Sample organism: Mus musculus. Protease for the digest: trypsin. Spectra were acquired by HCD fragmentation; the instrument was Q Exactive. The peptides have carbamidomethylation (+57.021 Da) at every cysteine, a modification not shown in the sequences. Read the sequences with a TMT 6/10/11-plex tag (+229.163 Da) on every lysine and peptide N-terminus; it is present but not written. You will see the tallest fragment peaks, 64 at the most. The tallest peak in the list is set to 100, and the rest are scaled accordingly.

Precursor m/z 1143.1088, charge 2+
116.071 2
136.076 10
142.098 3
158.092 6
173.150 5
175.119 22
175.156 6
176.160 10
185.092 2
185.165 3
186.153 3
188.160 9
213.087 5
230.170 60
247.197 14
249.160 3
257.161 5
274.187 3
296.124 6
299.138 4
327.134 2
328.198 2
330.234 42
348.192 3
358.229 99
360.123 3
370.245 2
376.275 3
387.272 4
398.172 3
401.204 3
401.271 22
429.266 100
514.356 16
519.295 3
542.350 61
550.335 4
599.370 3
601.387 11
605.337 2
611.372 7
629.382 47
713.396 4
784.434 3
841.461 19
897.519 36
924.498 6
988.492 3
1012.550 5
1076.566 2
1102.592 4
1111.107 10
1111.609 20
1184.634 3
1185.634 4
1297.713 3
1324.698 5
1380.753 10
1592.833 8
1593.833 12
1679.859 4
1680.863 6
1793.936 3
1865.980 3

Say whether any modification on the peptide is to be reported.
Yes, namely oxidation on M7.

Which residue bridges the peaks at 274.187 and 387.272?
Spacing 113.085 -> leucine or isoleucine (L/I), residue mass 113.084.

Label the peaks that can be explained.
{"y1 +R": 175.119, "y2 +V": 274.187, "y3 +L": 387.272, "y4 +Y": 550.335, "y5 +Y": 713.396, "y6 +A": 784.434, "y7 +L": 897.519, "y8 +D": 1012.550, "y10 +AT": 1184.634, "y11 +L": 1297.713, "b1 +Q": 358.229, "b2 +A": 429.266, "b3 +L": 542.350, "b4 +S": 629.382, "b6 +PD": 841.461, "b7 +M(ox)": 988.492, "y1-NH3": 158.092, "y2-NH3": 257.161, "y3-NH3": 370.245, "y12-CH4SO": 1380.753, "y14-CH4SO": 1592.833, "y15-CH4SO": 1679.859, "b4-H2O": 611.372, "b7-CH4SO": 924.498, "b11-CH4SO": 1324.698, "a1": 330.234, "a2": 401.271, "a3": 514.356, "a4": 601.387, "precursor-CH4SO++": 1111.107, "int SP": 185.092, "int PD": 213.087, "int YY-CO": 299.138, "int YY": 327.134, "int LAY": 348.192, "int PDM(ox)": 360.123, "int AYY": 398.172, "int LATD": 401.204, "Y immonium": 136.076, "cleaved tag": 230.170, "precursor-CH4SO++ iso1": 1111.609, "y10 iso1": 1185.634, "y14-CH4SO iso1": 1593.833, "y15-CH4SO iso1": 1680.863}

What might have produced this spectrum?
1. QALSPDM(ox)LATDLAYYLVR (confidence 99%)

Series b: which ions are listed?
b1, b2, b3, b4, b6 and b7.

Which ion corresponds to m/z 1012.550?
For m/z 1012.550, the assignment is y8: the last 8 residues (DLAYYLVR), charge 1+.

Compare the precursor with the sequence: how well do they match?
theoretical_mz=1143.1061; error=+2.4 ppm.

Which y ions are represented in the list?
y1, y2, y3, y4, y5, y6, y7, y8, y10 and y11.